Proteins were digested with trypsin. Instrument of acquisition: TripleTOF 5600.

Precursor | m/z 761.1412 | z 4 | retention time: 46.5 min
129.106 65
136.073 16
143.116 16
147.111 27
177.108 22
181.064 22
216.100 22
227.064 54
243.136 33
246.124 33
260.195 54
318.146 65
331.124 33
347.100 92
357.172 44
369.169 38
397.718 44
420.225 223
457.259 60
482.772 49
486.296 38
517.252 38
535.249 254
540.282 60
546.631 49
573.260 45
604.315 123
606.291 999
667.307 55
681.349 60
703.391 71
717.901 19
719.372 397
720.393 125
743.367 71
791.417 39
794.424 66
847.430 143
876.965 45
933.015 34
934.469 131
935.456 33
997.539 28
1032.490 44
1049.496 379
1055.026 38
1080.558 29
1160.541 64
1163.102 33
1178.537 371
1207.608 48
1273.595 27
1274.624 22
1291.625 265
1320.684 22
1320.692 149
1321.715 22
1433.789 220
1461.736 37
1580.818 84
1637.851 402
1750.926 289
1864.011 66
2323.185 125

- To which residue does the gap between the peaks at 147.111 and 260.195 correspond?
  Peak-to-peak difference 113.084; matches leucine or isoleucine (L/I), residue mass 113.084.

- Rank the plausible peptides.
  KRGDSHLAVDQLLM[Oxidation]GLLEDSQIADC[Carbamidomethyl]LK (99%)

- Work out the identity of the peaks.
  147.11 y1
216.10 internal-SQ
243.14 internal-LE
260.20 y2
318.15 internal-LM[Oxidation]G
331.12 internal-DSQ
347.10 internal-ADC[Carbamidomethyl]
397.72 b7^2+
420.23 y3
457.26 b4
482.77 b9^2+
517.25 y4-18
535.25 y4
540.28 b10^2+
604.32 b11^2+
606.29 y5
681.35 b6
719.37 y6
794.42 b7
847.43 y7
934.47 y8
1049.50 y9
1160.54 y10-18
1178.54 y10
1207.61 b11
1273.60 y11-18
1291.63 y11
1320.69 b12
1433.79 b13
1461.74 y13
1580.82 b14
1637.85 b15
1750.93 b16
1864.01 b17
2323.19 b21

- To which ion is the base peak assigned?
  For m/z 606.291, the assignment is y5: the last 5 residues (ADCLK), charge 1+.

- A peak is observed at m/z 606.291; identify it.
  The annotation at m/z 606.291 is y5, which stands for the last 5 residues (ADCLK), charge 1+.

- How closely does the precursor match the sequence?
  Calc. m/z 761.1403, error +1.2 ppm.